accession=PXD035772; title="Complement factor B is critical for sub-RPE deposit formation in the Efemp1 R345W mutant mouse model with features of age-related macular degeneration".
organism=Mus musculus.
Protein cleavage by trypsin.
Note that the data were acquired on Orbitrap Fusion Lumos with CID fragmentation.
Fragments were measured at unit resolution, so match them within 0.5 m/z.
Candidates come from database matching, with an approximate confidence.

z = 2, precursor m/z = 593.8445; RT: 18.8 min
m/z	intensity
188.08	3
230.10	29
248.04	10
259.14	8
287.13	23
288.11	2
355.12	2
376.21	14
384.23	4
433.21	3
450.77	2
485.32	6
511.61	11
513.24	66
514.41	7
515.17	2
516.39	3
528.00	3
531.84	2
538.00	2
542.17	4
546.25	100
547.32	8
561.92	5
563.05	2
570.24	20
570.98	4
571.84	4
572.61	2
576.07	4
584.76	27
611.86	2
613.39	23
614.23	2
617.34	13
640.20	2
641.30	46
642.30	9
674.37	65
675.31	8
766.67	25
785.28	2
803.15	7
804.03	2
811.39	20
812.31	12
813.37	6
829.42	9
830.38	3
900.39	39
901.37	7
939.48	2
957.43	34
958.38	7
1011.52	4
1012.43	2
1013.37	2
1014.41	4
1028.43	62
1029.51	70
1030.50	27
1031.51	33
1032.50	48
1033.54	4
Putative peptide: [+229.1629]-GPEGAP[+15.9949]GK[+229.1629]
Match confidence: 90%
Lower-ranked matches: none
Mods: a TMT 6/10/11-plex tag on the N-terminus, oxidation on P6 and a TMT 6/10/11-plex tag on K8
Chemical formula: C46[13C]8H89N11[15N]2O16
Theoretical neutral mass: 1185.6759 Da
Error: -1.3 ppm
Share of listed intensity explained: 51%
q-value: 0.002
Protein match: Collagen alpha-1(II) chain (Col2a1, P28481)
Location: 774-781
Species: Mus musculus
Fragment matches:
188.08	3	?
230.10	29	?
248.04	10	?
259.14	8	a1
287.13	23	b1
288.11	2	?
355.12	2	?
376.21	14	y1
384.23	4	b2
433.21	3	y2
450.77	2	y7++
485.32	6	a3
511.61	11	?
513.24	66	b3
514.41	7	b3 isotope
515.17	2	?
516.39	3	?
528.00	3	?
531.84	2	?
538.00	2	?
542.17	4	?
546.25	100	y3
547.32	8	y3 isotope
561.92	5	?
563.05	2	?
570.24	20	b4
570.98	4	?
571.84	4	?
572.61	2	?
576.07	4	?
584.76	27	precursor-H2O++
611.86	2	?
613.39	23	?
614.23	2	?
617.34	13	y4
640.20	2	?
641.30	46	b5
642.30	9	b5 isotope
674.37	65	y5
675.31	8	y5 isotope
766.67	25	?
785.28	2	?
803.15	7	?
804.03	2	?
811.39	20	b7
812.31	12	b7 isotope
813.37	6	?
829.42	9	?
830.38	3	?
900.39	39	y7
901.37	7	y7 isotope
939.48	2	?
957.43	34	?
958.38	7	?
1011.52	4	?
1012.43	2	?
1013.37	2	?
1014.41	4	?
1028.43	62	?
1029.51	70	?
1030.50	27	?
1031.51	33	?
1032.50	48	?
1033.54	4	?